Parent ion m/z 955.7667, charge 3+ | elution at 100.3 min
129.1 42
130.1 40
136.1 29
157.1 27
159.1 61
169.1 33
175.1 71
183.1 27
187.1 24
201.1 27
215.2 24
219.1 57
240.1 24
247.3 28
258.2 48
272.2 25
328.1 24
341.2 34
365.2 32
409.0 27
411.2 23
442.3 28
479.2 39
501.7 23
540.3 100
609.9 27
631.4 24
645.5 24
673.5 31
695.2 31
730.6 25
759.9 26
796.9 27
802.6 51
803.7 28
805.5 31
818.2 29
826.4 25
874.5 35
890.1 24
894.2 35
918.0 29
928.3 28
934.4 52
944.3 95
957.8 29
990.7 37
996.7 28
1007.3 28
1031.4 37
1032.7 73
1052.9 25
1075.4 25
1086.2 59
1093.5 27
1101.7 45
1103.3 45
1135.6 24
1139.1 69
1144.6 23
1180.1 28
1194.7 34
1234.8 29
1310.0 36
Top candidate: GRGWETDGGDLWEVLDRLDSEGC[Carbamidomethyl]SR (very likely, 90%)
PTMs: carbamidomethylation on C23
Calculated mass: 2864.2784 Da
Cleavages seen: 10 of 24
From protein: Phosphoribosyl isomerase A (priA, I7G8S0)
Taxon: Mycolicibacterium smegmatis
Precursor neutral mass: 2864.278 Da
Fragment matches: 175.1 is y1 +R; 479.2 is y4 +GC[Carbamidomethyl]S; 240.1 is y4(2+); 695.2 is y6 +SE; 540.3 is y9(2+) +RLD; 1194.7 is y10 +D; 918.0 is y15(2+); 1032.7 is y18(2+) +GGD; 136.1 is b3(2+) +GRG; 1031.4 is b10; 1144.6 is b11 +L; 730.6 is b13(2+) +WE; 894.2 is b16(2+) +VLD; 1086.2 is b19(2+) +RLD; 157.1 is y1-H2O; 159.1 is imm. W

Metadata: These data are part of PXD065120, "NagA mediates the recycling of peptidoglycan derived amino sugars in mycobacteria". The sample was prepared from Mycolicibacterium smegmatis. Experimental condition: material: whole cells; medium: Middlebrook 7H9; time: mid-exponential phase (OD600 0.8); genotype: nagA deletion mutant. The peptides come from proteins digested with trypsin. The mass spectrometer was Orbitrap Fusion. Fragment masses are of low resolution, good to about 0.5 m/z.